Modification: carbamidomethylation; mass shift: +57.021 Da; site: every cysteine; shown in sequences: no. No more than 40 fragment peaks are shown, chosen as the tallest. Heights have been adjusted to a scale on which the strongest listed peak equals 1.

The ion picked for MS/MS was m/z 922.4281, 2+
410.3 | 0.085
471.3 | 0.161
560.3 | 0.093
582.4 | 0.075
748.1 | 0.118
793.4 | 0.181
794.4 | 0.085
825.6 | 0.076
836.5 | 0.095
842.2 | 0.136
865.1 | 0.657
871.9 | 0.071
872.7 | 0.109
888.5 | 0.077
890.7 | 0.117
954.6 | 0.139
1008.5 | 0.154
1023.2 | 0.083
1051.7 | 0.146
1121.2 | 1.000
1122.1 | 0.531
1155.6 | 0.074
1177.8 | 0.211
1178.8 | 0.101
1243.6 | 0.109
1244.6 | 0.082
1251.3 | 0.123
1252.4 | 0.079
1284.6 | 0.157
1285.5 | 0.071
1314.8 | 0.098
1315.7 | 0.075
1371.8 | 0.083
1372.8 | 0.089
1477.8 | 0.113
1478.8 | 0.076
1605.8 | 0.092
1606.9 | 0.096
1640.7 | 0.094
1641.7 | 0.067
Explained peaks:
- 560.3: y6
- 793.4: b7
- 794.4: b7 isotope
- 836.5: y8
- 865.1: y16 2+
- 1008.5: b9
- 1051.7: y10
- 1155.6: b10
- 1284.6: b11
- 1285.5: b11 isotope
- 1640.7: b15
- 1641.7: b15 isotope
Match: DSGRDYVSQFEGS[+27.9949]ALGK 35%
Observed mass: 1842.842 Da

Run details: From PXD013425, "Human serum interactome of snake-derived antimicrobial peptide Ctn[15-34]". Derived from Homo sapiens. enzyme=trypsin. Setup: LTQ Orbitrap Velos, CID. The fragment scans are low resolution (about ±0.5 m/z).